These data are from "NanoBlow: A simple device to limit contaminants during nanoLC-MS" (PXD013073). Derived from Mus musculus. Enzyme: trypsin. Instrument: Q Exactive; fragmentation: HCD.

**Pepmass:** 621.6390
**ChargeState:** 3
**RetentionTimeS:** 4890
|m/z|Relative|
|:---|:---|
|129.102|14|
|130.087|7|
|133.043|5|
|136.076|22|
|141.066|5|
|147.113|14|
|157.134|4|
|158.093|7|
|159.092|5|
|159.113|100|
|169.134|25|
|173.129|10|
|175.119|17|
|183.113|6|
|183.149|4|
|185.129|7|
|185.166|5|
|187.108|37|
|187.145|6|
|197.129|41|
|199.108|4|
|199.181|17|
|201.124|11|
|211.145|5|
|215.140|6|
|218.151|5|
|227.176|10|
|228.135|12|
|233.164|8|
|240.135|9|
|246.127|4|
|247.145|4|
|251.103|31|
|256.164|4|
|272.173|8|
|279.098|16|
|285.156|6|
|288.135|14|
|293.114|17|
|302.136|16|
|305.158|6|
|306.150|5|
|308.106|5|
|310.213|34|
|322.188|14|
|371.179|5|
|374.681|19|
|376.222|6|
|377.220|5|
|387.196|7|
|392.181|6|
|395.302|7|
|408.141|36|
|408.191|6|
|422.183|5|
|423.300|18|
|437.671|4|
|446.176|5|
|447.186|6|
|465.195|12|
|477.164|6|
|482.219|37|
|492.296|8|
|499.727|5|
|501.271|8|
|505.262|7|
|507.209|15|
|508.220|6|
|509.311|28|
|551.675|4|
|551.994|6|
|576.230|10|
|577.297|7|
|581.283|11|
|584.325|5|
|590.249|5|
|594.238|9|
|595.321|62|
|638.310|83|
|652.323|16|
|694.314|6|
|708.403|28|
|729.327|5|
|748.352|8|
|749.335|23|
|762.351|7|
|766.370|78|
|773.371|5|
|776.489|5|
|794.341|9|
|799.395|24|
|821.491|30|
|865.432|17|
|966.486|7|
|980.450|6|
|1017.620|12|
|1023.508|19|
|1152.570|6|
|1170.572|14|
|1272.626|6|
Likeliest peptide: SVDYEVFGTVQGVC(+57.02)FR
Match probability: 0.90
Molecular formula: C83H123N21O26S
Explained intensity: 44%
From protein: Acylphosphatase-2 (Acyp2, P56375)
Position in protein: 16-31
Precursor neutral mass: 1861.895 Da
Annotation: 175.119 y1, 322.188 y2, 482.219 y3, 581.283 y4, 638.310 y5, 766.370 y6, 865.432 y7, 966.486 y8, 1023.508 y9, 1170.572 y10, 187.108 b2, 302.136 b3, 465.195 b4, 594.238 b5, 158.093 y1-NH3, 305.158 y2-NH3, 749.335 y6-NH3, 1152.570 y10-H2O, 447.186 b4-H2O, 576.230 b5-H2O, 159.113 a2, 285.156 int(VQG), 392.181 int(YEV), 408.141 int(DYE), 507.209 int(VDYE), 133.043 imm(C(cam)), 136.076 imm(Y)